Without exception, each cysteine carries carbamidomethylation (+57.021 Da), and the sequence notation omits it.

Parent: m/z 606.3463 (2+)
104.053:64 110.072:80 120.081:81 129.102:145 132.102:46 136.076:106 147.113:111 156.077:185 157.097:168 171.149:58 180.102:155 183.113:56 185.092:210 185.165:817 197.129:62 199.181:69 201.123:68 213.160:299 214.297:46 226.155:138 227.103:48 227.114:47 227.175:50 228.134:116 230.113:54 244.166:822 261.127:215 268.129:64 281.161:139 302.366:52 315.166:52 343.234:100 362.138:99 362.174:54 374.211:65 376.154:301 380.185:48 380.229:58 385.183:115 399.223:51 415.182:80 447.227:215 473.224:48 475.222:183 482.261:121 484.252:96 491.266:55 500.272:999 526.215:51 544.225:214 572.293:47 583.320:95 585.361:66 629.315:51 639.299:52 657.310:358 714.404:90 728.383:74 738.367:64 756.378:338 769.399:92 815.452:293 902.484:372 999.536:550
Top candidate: VLPSTEEIVPK, probability 0.99
Monoisotopic mass: 1210.6809 Da
Explained intensity: 64%
Bonds covered: 9 of 10
Precursor neutral mass: 1210.678 Da
Cleavage: one end was not made by the enzyme
Ions assigned:
104.053 64 ?
110.072 80 ?
120.081 81 ?
129.102 145 y1-H2O
132.102 46 ?
136.076 106 ?
147.113 111 y1
156.077 185 ?
157.097 168 PS-CO internal
171.149 58 ?
180.102 155 ?
183.113 56 ?
185.092 210 PS internal
185.165 817 a2
197.129 62 VP internal
199.181 69 ?
201.123 68 ?
213.160 299 b2
214.297 46 ?
226.155 138 y2-H2O
227.103 48 ?
227.114 47 ?
227.175 50 ?
228.134 116 ?
230.113 54 ?
244.166 822 y2
261.127 215 ?
268.129 64 ?
281.161 139 ?
302.366 52 ?
315.166 52 ?
343.234 100 y3
362.138 99 ?
362.174 54 ?
374.211 65 ?
376.154 301 ?
380.185 48 ?
380.229 58 ?
385.183 115 ?
399.223 51 y7-H2O 2+
415.182 80 PSTE internal
447.227 215 ?
473.224 48 TEEI internal
475.222 183 ?
482.261 121 ?
484.252 96 ?
491.266 55 y9-H2O 2+
500.272 999 y9 2+
526.215 51 ?
544.225 214 PSTEE internal
572.293 47 ?
583.320 95 ?
585.361 66 y5
629.315 51 ?
639.299 52 ?
657.310 358 PSTEEI internal
714.404 90 y6
728.383 74 a7
738.367 64 b7-H2O
756.378 338 b7
769.399 92 ?
815.452 293 y7
902.484 372 y8
999.536 550 y9

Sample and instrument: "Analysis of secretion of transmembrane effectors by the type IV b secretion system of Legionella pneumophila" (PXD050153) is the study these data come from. Material from Legionella pneumophila was analysed. Digestion was done with trypsin. Which instrument and fragmentation? Q Exactive and HCD.